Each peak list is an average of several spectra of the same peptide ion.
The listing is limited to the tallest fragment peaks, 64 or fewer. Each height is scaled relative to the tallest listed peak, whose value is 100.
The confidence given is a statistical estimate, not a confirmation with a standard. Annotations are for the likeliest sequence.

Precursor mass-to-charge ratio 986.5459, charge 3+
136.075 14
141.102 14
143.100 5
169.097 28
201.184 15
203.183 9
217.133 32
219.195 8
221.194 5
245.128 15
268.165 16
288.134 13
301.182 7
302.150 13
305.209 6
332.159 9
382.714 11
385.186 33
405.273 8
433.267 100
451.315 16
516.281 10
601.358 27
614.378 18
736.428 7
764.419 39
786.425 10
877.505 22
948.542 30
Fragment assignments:
451.315  y1 +K[iTRAQ8plex]
614.378  y2 +Y
786.425  y4 +GD
433.267  b1 +[iTRAQ8plex]-Q
601.358  b3 +PA
764.419  b4 +Y
877.505  b5 +L
948.542  b6 +A
405.273  a1
736.428  a4
141.102  int. PA-CO
169.097  int. PA
217.133  int. PF-CO
245.128  int. PF
268.165  int. VPA
302.150  int. PFG
332.159  int. PAY
516.281  int. PAYLA
136.075  imm(Y)
305.209  cleaved tag
ID: [iTRAQ8plex]-QPAYLALQPFGTVPAVVDGDYK[iTRAQ8plex]
Match confidence: 90%
Competing matches: none found
Molecular formula: C124[13C]14H213N31[15N]2O38; Cleavages seen: 8 of 21; Protein match: Glutathione S-transferase F9 (GSTF9, O80852)

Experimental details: The origin of the sample is Arabidopsis thaliana. Precursor fragmentation: HCD.